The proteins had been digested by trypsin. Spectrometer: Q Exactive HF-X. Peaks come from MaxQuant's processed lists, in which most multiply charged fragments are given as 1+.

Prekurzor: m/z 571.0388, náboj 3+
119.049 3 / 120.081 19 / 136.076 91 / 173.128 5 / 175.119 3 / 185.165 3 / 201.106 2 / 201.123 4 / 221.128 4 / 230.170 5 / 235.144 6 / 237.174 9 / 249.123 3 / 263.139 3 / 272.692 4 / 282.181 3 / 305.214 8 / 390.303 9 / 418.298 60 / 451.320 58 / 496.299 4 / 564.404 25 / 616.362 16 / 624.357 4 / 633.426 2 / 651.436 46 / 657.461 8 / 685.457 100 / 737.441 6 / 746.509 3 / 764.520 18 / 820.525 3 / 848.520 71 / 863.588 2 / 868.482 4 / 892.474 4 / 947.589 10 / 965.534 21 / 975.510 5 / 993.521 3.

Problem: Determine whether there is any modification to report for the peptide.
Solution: Yes, this peptide carries a TMTpro tag on the N-terminus and a TMTpro tag on K10.

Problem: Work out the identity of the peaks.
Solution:
  451.32 y1
  564.40 y2
  651.44 y3
  764.52 y4
  863.59 y5
  418.30 b1
  685.46 b4
  848.52 b5
  947.59 b6
  633.43 y3-H2O
  746.51 y4-H2O
  390.30 a1
  657.46 a4
  820.53 a5
  173.13 internal-LS-CO
  201.12 internal-LS
  235.14 internal-YV-CO
  263.14 internal-YV
  136.08 Imm-Y
  305.21 whole tag

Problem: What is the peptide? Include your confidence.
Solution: {"[TMTpro]-IPGIYVLSLK[TMTpro]": "99%"}

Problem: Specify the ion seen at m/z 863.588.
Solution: m/z 863.588 is assigned as y5, that is, the last 5 residues (VLSLK), charge 1+.

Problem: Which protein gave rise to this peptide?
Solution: Palmitoyl-protein thioesterase 1 (PPT1, A0A9F2QYA7), residues 63 to 72.